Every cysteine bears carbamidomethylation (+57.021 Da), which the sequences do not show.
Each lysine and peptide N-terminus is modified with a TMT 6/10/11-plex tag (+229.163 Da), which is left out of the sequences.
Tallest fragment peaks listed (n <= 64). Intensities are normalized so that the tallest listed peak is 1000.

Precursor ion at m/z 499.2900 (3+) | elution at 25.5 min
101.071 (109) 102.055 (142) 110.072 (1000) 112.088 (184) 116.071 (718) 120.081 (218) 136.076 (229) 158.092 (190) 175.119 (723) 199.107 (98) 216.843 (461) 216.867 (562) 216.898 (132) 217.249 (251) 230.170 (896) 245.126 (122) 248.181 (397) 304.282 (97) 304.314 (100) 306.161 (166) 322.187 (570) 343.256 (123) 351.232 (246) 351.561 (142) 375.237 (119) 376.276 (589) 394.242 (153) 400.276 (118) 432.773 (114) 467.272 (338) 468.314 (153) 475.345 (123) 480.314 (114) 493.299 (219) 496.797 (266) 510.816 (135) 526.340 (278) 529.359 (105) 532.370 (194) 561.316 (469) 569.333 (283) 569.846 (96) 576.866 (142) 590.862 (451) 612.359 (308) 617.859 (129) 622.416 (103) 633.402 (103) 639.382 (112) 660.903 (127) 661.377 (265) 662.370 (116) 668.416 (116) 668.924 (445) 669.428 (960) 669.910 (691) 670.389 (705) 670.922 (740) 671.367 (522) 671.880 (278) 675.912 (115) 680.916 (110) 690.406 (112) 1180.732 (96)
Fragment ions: y_1 at 175.119 | y_3 at 375.237 | y_7^2+ at 569.333 | b_4^2+ at 496.797 | b_5^2+ at 561.316 | b_6^2+ at 617.859 | b_7^2+ at 661.377 | y_1-17 at 158.092 | y_2-17 at 245.126 | imm(E) at 102.055 | imm(R-17) at 112.088 | imm(F) at 120.081 | intact tag at 230.170
Assignment: EFKEEISR - 0.98
Chemical formula: C61[13C]8H112N14[15N]2O20; Precursor mass error: +2.3 ppm; Matched intensity: 22%; Bond coverage: 5 of 7; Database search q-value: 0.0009; Neutral mass: 1494.848 Da

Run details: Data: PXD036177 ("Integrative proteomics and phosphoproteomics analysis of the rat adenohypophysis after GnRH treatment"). Organism of origin: Rattus norvegicus. Sample conditions: material: adenohypophysis; multiplexed conditions: negative control and GnRH (gonadorelin) treated. Digestion protease: trypsin. Data were collected with HCD fragmentation on Q Exactive HF.